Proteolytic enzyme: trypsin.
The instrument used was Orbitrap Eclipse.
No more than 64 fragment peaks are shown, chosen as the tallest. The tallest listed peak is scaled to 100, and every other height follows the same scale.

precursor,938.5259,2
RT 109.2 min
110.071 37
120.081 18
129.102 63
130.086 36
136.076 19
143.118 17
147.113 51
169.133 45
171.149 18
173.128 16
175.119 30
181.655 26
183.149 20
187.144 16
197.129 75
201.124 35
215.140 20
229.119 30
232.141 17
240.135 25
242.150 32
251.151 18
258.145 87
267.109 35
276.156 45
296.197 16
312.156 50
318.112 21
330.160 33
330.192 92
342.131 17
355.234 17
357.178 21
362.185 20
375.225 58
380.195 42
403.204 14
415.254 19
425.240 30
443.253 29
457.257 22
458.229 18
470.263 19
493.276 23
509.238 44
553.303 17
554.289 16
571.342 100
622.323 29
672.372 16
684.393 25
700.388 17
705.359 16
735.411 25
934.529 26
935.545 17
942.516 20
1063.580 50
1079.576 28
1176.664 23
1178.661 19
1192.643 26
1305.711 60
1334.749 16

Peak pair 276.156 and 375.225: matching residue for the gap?
The gap equals 99.069 and corresponds to valine (V), which has a residue mass of 99.068.

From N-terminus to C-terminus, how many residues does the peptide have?
It has 16 residues.

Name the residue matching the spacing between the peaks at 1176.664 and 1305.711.
Spacing 129.047 -> glutamate (E), residue mass 129.043.

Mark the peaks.
110.071 H immonium
129.102 y1-H2O
130.086 y1-NH3
147.113 y1
187.144 a2
197.129 b2-H2O
201.124 int(DL-CO)
215.140 b2
229.119 int(DL)
242.150 int(LQ)
251.151 int(LH)
258.145 y2-H2O
267.109 int(HE)
276.156 y2
296.197 int(PVV)
312.156 b3-H2O
355.234 int(LQL)
357.178 int(DLQ)
362.185 int(LHE-H2O)
375.225 y3
380.195 int(LHE)
415.254 a4
425.240 b4-H2O
443.253 b4
458.229 int(TDLQ)
470.263 int(DLQL)
493.276 int(LLHE)
509.238 int(HELE)
553.303 b5-H2O
554.289 b5-NH3
571.342 y5
684.393 b6
700.388 y6
934.529 b8
942.516 y8
1063.580 b9
1079.576 y9
1176.664 b10
1305.711 b11

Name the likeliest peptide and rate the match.
LTDLQLLHELEPVVEK
Confidence: near certain
Lower-ranked matches: none close